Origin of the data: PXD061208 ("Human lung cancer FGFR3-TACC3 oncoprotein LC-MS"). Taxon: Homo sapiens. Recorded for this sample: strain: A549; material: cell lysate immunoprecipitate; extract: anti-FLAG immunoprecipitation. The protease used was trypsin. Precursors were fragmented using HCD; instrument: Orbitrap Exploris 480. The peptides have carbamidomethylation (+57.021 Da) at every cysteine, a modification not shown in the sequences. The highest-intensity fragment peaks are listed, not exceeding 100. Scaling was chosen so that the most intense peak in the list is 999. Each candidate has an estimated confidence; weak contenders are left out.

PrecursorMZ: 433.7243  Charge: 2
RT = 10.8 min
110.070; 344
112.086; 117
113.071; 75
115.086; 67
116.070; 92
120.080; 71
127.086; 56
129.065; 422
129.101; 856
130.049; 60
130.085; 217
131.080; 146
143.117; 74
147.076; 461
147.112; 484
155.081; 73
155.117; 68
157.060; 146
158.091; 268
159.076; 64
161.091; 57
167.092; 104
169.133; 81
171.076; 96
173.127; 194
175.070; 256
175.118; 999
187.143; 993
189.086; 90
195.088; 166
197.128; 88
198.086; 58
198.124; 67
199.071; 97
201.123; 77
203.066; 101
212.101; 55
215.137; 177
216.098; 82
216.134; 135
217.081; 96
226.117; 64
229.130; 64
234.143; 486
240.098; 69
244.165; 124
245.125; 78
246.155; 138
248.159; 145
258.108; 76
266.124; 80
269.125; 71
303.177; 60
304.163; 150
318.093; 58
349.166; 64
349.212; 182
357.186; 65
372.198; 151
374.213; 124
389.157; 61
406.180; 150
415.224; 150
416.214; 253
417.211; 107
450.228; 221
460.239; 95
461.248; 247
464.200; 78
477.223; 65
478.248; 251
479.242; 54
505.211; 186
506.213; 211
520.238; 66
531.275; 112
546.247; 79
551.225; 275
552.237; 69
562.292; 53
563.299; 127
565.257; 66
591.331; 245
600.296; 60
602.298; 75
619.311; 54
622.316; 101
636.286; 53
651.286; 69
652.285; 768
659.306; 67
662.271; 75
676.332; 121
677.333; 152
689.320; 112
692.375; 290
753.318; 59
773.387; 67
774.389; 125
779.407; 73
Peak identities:
ion	m/z
y1-H2O	129.101
y1-NH3	130.085
a2	147.076
y1	147.112
b2-H2O	157.060
b2	175.070
y2	248.159
b3-H2O	258.108
y4-H2O	460.239
y4	478.248
y5	591.331
y6	692.375
y7	779.407
Best hit: SSTLETTK - 0.99
Calculated monoisotopic mass: 865.4393 Da
Explained intensity: 22%
Cleavages seen: 6 of 7
Protein: Probable JmjC domain-containing histone demethylation protein 2C (JMJD1C, Q15652)
Residues: 693-700
Order not shown by the fragments: E5-T6